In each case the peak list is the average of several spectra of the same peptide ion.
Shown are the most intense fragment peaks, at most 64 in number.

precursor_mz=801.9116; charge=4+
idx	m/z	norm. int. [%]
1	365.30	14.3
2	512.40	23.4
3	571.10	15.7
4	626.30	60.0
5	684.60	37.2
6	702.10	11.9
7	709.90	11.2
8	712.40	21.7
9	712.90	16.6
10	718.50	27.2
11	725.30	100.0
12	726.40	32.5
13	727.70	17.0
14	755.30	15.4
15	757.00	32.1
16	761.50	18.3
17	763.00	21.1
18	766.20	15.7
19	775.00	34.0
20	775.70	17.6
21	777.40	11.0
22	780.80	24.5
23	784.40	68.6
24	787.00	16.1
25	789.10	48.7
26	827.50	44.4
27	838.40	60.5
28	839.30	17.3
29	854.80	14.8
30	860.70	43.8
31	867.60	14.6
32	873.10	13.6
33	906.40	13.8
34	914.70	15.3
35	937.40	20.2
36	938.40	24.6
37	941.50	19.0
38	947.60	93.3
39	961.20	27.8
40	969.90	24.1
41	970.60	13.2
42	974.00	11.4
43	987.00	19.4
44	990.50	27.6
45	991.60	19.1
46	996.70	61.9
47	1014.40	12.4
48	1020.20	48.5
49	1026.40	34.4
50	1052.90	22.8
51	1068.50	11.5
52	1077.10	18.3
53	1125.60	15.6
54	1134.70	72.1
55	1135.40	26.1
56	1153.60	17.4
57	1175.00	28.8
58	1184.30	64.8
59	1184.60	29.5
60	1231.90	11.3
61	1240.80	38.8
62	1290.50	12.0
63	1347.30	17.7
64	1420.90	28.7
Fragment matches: 365.30 is y3 +FAK, 512.40 is y4 +F, 626.30 is y5 +N, 725.30 is y6 +V, 838.40 is y7 +L, 937.40 is y8 +V, 1153.60 is y10 +TD, 784.40 is b15^2+, 906.40 is b18^2+ +GGE, 969.90 is b19^2+ +Q, 1026.40 is b20^2+ +L, 1077.10 is b21^2+ +T, 1134.70 is b22^2+ +D, 1184.30 is b23^2+ +V, 1240.80 is b24^2+ +L, 1290.50 is b25^2+ +V, 1347.30 is b26^2+ +N, 1420.90 is b27^2+ +F, 755.30 is b8-H2O, 941.50 is b10-H2O, 1125.60 is b22-H2O^2+, 1175.00 is b23-H2O^2+, 726.40 is y6 isotope, 839.30 is y7 isotope
Best match: GGLM[Oxidation]TILASVHDENLGGEQLTDVLVNFFAK - 0.99
PTMs: oxidation on M4
Molecular formula: C142H226N36O46S
Calculated mass: 3203.6173 Da
Matched intensity: 45%
Bond coverage: 11 of 29
Protein's organism: Schizosaccharomyces pombe
Order not fixed by the main ion series: G1-L15, G16-E18, F28-K30

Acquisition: The sample was prepared from Schizosaccharomyces pombe. Ions fragmented via CID. Low-resolution MS/MS; allow 0.5 m/z on fragment masses.